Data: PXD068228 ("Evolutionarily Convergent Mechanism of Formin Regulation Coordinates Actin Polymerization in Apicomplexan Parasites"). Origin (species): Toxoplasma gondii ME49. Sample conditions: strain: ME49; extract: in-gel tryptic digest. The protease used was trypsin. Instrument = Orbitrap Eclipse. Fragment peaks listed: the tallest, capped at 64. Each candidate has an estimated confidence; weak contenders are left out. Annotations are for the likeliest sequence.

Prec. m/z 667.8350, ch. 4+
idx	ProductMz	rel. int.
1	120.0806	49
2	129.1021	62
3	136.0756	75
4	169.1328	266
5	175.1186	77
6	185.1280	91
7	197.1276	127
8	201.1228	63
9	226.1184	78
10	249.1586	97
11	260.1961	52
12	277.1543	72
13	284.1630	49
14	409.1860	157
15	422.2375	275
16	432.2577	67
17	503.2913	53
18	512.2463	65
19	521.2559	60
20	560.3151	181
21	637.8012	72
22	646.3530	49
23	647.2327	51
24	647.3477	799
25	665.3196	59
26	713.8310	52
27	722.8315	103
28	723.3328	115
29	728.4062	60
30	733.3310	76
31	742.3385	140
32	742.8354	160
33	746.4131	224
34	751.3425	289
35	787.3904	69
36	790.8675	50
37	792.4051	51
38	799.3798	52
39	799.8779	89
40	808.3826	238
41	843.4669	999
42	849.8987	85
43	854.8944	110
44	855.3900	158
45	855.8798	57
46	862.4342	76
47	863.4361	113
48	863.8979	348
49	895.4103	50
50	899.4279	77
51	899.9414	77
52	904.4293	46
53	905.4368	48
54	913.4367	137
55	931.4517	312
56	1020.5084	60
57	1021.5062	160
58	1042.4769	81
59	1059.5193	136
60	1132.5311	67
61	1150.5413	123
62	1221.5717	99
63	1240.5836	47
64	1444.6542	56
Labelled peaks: 175.1186 y1 +R | 432.2577 y4 +GSL | 503.2913 y5 +A | 560.3151 y6 +G | 647.3477 y7 +S | 746.4131 y8 +V | 843.4669 y9 +P | 422.2375 y9 2+ | 665.3196 b11 2+ | 1444.6542 b12 +D | 722.8315 b12 2+ | 751.3425 b13 2+ +G | 799.8779 b14 2+ +P | 863.8979 b15 2+ +Q | 913.4367 b16 2+ +V | 728.4062 y8-H2O | 1240.5836 b10-H2O | 713.8310 b12-H2O 2+ | 742.3385 b13-H2O 2+ | 742.8354 b13-NH3 2+ | 790.8675 b14-H2O 2+ | 854.8944 b15-H2O 2+ | 855.3900 b15-NH3 2+ | 904.4293 b16-H2O 2+ | 169.1328 internal-VP-CO | 197.1276 internal-VP | 201.1228 internal-SL | 226.1184 internal-PQ | 284.1630 internal-PVS | 723.3328 b12 2+ isotope
First choice: ETEKEVEREQADGPQVPVSGAGSLR
Assignment confidence: almost certain, 99%
Bonds covered: 12 of 24
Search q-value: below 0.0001
From protein: Uncharacterized protein (TGME49_226660, S8F0Z2)
Residues: 3421-3445
Taxon: Toxoplasma gondii
Measured neutral mass: 2667.311 Da
Order taken from the database: E1-A11, G22-L24